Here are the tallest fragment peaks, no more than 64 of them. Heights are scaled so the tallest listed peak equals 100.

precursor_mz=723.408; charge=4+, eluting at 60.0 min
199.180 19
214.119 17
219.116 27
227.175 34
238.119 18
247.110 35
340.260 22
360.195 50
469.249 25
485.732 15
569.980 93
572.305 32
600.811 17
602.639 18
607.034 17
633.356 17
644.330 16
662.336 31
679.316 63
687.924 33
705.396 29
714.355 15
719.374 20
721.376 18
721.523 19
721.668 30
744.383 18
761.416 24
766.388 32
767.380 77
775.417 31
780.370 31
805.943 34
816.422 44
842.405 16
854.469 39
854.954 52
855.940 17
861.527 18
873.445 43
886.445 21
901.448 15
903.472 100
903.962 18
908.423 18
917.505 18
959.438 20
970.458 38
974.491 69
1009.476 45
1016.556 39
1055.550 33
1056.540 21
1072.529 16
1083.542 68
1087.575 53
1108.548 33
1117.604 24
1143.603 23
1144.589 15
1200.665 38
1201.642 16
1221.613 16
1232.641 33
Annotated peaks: 607.034 y16+++, 687.924 y12++, 861.527 y15++, 901.448 b17++, 959.438 b9+, 1072.529 b10+
Peptide call: MISGRPAMDIPPIHPGMIPPKPLIRR, probability 60%; none of these, probability 40%
Apparently also in the isolation window: VNDTIQIDLETGK (2+), giving 214.119 b2+, 662.336 y6+, 775.417 y7+, 1016.556 y9+, 1117.604 y10+, 1232.641 y11+

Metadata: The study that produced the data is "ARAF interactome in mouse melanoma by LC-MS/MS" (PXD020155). The biological material was derived from Mus musculus. Proteins were subjected to digestion with trypsin. Tandem mass spectra were obtained on Q Exactive HF-X by means of HCD fragmentation.